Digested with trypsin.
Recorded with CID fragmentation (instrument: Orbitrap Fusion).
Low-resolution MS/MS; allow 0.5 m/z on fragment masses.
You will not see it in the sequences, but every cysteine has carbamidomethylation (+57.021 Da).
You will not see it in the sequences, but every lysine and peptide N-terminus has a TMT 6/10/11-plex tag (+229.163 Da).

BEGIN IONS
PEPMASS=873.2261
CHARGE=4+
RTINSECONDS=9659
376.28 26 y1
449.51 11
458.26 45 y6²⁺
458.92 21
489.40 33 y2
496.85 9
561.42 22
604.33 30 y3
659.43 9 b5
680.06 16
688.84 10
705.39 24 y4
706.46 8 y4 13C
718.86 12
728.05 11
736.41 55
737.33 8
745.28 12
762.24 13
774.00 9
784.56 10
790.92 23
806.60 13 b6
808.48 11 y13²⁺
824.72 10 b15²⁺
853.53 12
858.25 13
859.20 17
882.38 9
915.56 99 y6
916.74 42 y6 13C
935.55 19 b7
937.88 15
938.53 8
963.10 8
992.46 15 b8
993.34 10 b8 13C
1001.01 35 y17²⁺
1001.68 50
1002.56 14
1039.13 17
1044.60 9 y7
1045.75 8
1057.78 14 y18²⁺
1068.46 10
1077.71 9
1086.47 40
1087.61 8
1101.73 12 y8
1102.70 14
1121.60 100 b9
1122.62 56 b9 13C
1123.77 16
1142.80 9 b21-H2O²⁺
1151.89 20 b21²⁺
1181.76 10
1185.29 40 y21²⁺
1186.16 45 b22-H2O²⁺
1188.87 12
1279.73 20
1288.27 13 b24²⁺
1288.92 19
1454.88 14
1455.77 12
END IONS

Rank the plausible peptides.
ALTGSFEGEPGTLGTQVQSVLSGEPLTDLK
Assignment confidence: confident
Close rivals: none close

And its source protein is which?
26S proteasome non-ATPase regulatory subunit 1 B (PAPYR_5633, A0ABQ8UL47), residues 278 to 307.